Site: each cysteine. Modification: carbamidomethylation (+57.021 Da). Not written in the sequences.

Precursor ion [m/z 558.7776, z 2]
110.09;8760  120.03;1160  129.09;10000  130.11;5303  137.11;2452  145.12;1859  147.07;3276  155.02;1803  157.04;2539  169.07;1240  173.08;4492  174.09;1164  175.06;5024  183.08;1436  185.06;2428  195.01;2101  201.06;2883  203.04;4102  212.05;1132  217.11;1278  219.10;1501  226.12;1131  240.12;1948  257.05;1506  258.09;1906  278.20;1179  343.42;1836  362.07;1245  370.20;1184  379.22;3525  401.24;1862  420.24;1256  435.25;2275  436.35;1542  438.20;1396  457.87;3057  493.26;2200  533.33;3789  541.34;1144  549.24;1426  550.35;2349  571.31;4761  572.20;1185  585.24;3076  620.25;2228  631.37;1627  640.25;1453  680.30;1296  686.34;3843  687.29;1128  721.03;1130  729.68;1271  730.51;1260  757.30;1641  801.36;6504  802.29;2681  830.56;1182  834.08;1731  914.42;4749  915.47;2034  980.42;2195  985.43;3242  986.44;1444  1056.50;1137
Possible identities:
  MAIDDK[+8.0142]YSR[+10.0083] - very high
Modified residues: a heavy SILAC label on K6 and a heavy SILAC label on R9
Molecular formula: C34[13C]12H75N7[15N]6O16S
Precursor error: +0.6 ppm
Matched intensity: 34%
Bond coverage: 6 of 8
Organism: Homo sapiens
Observed mass: 1115.541 Da
Peak labels: {"435.25": "y3", "571.31": "y4", "686.34": "y5", "801.36": "y6", "401.24": "y6^2+", "914.42": "y7", "457.87": "y7^2+", "985.43": "y8", "493.26": "y8^2+", "203.04": "b2", "175.06": "a2", "185.06": "y1 or b2-H2O", "572.20": "y4 M+1", "687.29": "y5 M+1", "802.29": "y6 M+1", "915.47": "y7 M+1", "986.44": "y8 M+1"}

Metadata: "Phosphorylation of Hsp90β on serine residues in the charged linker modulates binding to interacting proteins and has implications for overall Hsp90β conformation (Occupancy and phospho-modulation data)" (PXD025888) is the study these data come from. In terms of species, the sample is from Homo sapiens. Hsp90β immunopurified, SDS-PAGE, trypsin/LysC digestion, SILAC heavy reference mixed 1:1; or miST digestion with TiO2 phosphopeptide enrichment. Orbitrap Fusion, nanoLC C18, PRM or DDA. Spectra were acquired on Orbitrap Fusion. Low-resolution MS/MS; allow 0.5 m/z on fragment masses.